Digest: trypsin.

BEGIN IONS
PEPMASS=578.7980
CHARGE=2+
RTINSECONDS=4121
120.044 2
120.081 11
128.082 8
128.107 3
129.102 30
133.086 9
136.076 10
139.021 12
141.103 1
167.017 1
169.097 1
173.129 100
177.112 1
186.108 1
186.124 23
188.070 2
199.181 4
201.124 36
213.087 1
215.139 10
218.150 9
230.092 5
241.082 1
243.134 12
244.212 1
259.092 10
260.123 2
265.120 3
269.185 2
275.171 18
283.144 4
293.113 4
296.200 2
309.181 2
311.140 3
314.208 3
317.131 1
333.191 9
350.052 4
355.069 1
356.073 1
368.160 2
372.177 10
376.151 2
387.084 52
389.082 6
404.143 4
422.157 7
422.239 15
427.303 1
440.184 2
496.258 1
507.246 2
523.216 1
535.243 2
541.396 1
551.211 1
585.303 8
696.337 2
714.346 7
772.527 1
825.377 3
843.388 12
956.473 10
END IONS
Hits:
1. SLIEEYFGKA [99%]
Modified residues: none
Theoretical neutral mass: 1155.5812 Da
Intensity explained: 68%
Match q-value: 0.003
Precursor neutral mass: 1155.581 Da
Peptide ends: one end was not made by the enzyme
Stretches of unproven order: S1-L2, K9-A10
What each peak is:
a2 173.13
b2 201.12
internal GK 186.12
y3 275.17
y4 422.24
internal IE 243.13
y7 843.39
imm(F) 120.08
internal IE-CO 215.14
imm(Y) 136.08
internal EE 259.09
internal IEE 372.18
y8 956.47
y2 218.15
internal FGK 333.19
y5 585.30
internal EEY 422.16
y6 714.35
internal EEY-H2O 404.14
internal EY 293.11
internal YF-CO 283.14
b3 314.21
internal YF 311.14
y7-H2O 825.38
internal EY-CO 265.12
internal IEEY 535.24
b3-H2O 296.20
y6-H2O 696.34
internal YFG 368.16
internal EYF 440.18
internal YFGK 496.26
internal EE-H2O 241.08